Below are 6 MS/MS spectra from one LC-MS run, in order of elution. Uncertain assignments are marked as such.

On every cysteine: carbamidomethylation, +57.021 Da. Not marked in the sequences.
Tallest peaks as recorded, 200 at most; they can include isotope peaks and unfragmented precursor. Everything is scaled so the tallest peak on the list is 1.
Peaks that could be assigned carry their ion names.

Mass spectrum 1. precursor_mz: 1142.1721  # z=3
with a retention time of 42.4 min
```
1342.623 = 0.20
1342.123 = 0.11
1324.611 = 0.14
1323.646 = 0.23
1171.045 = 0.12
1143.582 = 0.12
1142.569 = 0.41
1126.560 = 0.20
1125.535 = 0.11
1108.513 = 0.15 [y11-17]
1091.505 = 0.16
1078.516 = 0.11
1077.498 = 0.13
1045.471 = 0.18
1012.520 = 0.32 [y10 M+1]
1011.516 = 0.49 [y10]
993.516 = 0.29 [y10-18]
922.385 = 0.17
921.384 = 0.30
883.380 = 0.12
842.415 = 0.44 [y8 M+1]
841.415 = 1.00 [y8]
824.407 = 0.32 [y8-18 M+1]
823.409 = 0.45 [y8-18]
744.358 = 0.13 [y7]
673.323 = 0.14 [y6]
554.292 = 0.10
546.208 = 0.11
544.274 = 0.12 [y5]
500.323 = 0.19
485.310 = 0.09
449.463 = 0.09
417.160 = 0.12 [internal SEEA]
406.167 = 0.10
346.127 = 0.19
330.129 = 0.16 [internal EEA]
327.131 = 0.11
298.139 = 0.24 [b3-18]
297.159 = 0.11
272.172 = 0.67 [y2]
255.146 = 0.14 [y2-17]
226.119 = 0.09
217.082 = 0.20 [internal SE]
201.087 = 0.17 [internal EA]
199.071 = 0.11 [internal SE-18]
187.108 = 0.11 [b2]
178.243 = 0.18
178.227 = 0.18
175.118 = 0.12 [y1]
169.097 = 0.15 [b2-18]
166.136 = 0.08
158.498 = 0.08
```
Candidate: VSEEAESQQWDTSKGDQVS(ph)QNGLPAEQGSPR 0.70; VSEEAESQQWDTS(ph)KGDQVSQNGLPAEQGSPR 0.05; VSEEAES(ph)QQWDTSKGDQVSQNGLPAEQGSPR 0.05
The peaks do not settle the modification site.

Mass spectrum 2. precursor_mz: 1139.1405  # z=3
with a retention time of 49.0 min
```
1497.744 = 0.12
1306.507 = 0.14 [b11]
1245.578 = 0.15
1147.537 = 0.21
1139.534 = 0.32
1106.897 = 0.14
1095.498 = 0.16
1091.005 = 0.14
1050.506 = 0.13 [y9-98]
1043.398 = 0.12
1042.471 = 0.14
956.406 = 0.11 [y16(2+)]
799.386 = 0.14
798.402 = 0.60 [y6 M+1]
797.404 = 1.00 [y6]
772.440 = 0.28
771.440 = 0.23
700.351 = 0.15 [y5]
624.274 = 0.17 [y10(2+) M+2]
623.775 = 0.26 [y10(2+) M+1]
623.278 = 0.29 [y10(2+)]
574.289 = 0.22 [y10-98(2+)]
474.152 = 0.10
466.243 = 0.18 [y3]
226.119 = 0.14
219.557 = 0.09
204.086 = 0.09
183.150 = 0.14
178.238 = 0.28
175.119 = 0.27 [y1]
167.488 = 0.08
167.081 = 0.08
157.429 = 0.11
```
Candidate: MDNEDKQETQSPTMSPLAS(ph)PPSS(ph)PPHYQR 0.35; MDNEDKQETQSPTMS(ph)PLASPPSS(ph)PPHYQR 0.30; MDNEDKQETQS(ph)PTMSPLASPPSS(ph)PPHYQR 0.10
The peaks do not settle the modification site.

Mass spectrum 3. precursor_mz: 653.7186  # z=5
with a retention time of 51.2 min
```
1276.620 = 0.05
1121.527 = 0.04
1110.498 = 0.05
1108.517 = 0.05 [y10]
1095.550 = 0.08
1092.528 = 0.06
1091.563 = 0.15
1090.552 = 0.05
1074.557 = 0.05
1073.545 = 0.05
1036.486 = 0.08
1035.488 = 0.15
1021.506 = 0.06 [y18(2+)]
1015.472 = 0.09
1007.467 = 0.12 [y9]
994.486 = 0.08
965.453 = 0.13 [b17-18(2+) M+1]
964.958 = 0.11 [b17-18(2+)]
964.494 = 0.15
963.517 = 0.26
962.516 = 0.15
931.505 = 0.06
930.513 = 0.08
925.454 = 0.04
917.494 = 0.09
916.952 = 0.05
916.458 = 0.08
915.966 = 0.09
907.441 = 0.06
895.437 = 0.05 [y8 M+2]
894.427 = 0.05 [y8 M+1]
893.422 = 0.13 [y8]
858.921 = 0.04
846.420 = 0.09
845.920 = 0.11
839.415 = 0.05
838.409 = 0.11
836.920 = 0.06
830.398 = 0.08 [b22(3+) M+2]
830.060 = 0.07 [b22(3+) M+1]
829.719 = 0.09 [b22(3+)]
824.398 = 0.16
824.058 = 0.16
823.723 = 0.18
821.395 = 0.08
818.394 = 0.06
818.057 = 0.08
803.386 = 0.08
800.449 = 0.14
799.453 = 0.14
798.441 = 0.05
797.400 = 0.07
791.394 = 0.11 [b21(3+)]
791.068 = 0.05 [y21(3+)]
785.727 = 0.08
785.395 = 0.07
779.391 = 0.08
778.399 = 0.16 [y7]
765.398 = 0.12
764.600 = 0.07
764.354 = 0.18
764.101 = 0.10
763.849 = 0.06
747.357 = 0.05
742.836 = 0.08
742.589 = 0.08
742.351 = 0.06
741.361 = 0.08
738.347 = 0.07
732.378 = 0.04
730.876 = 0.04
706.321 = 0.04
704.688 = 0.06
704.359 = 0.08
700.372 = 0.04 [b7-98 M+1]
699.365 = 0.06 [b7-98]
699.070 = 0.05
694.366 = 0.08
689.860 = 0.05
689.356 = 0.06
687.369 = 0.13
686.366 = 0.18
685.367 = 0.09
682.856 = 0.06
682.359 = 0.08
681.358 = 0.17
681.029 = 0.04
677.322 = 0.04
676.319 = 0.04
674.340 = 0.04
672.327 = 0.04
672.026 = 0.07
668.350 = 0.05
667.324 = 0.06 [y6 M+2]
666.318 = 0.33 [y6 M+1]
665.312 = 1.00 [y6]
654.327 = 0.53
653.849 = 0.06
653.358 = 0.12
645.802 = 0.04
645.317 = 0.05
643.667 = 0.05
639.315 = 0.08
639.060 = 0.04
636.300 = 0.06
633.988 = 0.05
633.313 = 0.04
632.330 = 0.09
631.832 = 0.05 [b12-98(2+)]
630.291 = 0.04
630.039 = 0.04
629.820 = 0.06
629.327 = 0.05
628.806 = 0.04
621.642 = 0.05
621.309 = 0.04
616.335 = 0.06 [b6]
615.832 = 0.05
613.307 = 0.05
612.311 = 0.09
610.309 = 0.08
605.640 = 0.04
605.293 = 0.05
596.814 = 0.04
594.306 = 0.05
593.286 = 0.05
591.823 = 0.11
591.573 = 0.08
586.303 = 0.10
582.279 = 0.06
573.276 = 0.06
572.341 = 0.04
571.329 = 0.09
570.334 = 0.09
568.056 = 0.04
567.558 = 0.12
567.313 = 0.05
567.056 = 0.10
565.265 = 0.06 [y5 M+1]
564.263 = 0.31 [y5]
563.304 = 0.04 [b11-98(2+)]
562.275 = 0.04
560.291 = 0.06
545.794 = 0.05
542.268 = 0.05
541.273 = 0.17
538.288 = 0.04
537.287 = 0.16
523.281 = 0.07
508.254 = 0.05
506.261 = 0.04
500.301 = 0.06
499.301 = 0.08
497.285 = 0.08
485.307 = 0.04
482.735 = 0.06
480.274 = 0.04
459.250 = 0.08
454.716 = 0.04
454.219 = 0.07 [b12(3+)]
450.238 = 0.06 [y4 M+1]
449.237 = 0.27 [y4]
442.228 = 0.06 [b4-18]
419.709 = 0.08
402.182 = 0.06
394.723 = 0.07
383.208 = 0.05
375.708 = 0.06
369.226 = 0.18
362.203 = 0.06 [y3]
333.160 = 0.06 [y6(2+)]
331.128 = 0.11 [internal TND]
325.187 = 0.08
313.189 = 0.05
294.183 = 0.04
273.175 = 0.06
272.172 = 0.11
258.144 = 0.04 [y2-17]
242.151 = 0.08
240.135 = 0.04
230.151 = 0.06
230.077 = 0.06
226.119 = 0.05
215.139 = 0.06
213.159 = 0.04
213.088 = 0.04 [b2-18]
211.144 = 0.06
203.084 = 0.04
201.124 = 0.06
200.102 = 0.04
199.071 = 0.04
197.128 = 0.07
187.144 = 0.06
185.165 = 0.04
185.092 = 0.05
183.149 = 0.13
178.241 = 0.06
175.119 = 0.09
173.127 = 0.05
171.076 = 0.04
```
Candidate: ETTKVGT(ph)PTDIHSEKELPITNDITDSSQK 0.70; ETTKVGTPT(ph)DIHSEKELPITNDITDSSQK 0.10
The peaks do not settle the modification site.
Probably mixed in: ITQYLDAGGIPR (2+, m/z 652.36): y1 175.12, b2 215.14, y2 272.17, y5 499.30, b4 506.26, y6 570.33, y7 685.37

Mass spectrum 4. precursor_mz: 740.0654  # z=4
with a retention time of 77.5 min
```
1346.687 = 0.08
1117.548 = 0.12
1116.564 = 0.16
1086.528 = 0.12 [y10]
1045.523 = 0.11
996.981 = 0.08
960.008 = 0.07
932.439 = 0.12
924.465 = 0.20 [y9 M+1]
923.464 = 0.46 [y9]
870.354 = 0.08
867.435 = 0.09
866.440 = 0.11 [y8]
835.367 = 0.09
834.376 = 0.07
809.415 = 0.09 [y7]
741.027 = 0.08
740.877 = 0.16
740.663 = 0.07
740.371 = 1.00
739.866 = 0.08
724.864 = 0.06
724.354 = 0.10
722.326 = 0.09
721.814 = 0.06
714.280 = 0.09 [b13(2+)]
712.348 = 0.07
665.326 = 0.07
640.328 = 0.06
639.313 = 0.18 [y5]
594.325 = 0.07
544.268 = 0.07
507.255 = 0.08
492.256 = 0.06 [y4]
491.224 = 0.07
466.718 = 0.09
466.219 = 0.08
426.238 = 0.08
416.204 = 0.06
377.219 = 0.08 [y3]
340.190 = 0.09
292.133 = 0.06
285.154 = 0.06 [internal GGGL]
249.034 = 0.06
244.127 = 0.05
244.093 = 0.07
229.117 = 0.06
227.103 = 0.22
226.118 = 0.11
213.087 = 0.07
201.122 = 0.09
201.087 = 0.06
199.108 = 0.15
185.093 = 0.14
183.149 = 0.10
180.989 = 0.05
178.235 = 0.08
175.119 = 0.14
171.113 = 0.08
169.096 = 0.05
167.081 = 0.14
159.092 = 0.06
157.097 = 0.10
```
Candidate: MKDSENKGASS(ph)PDMEPSYGGGLFDMVK 0.55; MKDS(ph)ENKGASSPDMEPSYGGGLFDMVK 0.15; MKDSENKGAS(ph)SPDMEPSYGGGLFDMVK 0.15
The peaks do not settle the modification site.

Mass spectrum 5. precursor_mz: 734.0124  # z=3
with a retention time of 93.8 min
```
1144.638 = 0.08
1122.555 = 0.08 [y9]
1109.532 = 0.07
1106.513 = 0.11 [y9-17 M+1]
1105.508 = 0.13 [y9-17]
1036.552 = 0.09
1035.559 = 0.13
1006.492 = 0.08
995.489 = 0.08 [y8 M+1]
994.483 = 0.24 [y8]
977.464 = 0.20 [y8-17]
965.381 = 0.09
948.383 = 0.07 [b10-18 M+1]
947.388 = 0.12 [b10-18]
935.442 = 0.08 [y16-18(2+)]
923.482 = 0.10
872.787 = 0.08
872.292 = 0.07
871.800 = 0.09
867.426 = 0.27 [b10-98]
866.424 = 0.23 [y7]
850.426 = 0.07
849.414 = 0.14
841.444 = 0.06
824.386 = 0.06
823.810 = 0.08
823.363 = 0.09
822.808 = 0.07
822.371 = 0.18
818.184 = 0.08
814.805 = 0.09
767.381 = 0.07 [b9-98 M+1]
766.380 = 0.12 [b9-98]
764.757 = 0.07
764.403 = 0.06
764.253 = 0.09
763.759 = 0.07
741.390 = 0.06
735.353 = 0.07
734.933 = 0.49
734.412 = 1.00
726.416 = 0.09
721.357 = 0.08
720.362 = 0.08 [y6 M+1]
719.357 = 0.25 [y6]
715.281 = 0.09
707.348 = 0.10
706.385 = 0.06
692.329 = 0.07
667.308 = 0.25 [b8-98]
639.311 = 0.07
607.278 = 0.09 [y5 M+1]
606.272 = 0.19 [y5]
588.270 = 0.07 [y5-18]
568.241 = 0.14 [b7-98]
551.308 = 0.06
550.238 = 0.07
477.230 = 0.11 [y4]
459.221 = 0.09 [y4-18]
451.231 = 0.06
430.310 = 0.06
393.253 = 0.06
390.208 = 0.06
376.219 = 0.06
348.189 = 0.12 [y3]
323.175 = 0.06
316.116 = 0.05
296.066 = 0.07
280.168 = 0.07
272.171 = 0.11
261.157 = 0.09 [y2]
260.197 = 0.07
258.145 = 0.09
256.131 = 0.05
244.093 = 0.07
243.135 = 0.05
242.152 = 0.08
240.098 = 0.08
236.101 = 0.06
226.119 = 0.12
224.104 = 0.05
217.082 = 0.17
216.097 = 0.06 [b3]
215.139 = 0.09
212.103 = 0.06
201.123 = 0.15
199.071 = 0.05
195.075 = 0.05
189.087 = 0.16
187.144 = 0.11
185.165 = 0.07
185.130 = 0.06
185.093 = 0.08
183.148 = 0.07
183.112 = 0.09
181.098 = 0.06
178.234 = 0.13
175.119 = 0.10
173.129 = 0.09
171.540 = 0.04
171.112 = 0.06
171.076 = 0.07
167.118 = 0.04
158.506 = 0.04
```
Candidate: AGSPGS(ph)EVVTLQQFLEESNK 0.60; AGS(ph)PGSEVVTLQQFLEESNK 0.35
The peaks do not settle the modification site.

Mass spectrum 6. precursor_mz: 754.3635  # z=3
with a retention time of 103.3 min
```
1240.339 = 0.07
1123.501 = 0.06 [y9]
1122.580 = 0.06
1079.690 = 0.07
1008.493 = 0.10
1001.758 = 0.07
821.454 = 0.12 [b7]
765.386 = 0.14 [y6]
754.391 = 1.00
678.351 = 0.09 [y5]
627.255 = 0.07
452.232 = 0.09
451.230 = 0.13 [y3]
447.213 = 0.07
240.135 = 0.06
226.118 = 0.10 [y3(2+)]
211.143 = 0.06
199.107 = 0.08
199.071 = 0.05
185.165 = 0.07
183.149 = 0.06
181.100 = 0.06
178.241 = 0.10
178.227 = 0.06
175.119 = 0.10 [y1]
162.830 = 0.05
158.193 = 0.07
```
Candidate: KTS(ph)LVIVESTDDQSQVFER 0.50; KT(ph)SLVIVESTDDQSQVFER 0.40
The peaks do not settle the modification site.

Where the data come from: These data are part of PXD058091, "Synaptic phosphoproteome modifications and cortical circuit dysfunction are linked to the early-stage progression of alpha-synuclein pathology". This one is from Mus musculus. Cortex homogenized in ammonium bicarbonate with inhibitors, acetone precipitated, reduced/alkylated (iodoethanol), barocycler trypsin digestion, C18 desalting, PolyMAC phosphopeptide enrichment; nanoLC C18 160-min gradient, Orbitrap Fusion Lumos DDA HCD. Recorded for this sample: strain: C57; material: sensorimotor cortex homogenate; treatment: alpha-synuclein preformed fibrils; time: 3 months post-injection; extract: phosphopeptide enrichment (PolyMAC). Protein cleavage by trypsin. Fragmentation: HCD; instrument: Orbitrap Fusion Lumos.